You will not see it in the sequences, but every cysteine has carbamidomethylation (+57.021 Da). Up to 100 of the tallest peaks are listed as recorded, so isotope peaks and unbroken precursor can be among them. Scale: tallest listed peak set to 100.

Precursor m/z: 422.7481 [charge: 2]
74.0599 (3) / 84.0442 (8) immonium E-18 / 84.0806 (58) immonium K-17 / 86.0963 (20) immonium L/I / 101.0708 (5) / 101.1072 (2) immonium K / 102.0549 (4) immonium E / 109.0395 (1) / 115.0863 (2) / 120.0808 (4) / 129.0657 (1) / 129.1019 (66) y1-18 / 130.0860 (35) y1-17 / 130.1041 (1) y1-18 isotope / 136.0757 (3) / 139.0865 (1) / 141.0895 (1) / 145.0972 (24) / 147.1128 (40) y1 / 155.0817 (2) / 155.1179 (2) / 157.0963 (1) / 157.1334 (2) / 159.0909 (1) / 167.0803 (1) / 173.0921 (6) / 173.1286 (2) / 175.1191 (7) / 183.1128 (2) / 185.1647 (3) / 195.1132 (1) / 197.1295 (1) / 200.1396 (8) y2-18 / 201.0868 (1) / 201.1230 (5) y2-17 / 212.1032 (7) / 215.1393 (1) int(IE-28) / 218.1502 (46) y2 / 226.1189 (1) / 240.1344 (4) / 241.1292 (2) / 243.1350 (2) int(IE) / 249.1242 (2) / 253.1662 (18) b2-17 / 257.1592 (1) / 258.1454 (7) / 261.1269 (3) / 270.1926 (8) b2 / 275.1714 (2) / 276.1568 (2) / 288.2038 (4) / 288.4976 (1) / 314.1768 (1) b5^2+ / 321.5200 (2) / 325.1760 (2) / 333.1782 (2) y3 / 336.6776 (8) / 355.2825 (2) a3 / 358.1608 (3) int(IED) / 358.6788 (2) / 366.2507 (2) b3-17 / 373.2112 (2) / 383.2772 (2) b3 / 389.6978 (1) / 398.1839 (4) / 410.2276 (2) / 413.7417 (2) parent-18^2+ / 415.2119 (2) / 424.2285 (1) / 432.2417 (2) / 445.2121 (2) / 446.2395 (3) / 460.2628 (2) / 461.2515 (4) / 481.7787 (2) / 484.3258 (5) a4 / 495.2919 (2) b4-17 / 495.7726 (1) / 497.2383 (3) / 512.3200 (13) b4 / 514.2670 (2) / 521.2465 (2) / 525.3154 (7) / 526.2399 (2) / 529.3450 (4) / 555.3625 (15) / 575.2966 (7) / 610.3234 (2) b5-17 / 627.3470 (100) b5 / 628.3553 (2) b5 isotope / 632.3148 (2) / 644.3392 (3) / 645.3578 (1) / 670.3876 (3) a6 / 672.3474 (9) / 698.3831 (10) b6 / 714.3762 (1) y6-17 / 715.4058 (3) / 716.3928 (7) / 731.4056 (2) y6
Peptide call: LRIEDAK (confident)
Modifications: none
Calculated mass: 843.4814 Da
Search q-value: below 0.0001
Neutral mass: 843.482 Da

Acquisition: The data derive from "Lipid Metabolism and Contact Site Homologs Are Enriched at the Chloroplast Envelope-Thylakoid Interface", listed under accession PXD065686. Species of origin: Lathyrus oleraceus. The sample: material: chloroplast membrane fraction; extract: sucrose gradient membrane fraction, in-gel tryptic digest. Digestion: trypsin. Spectra were acquired on Orbitrap Eclipse.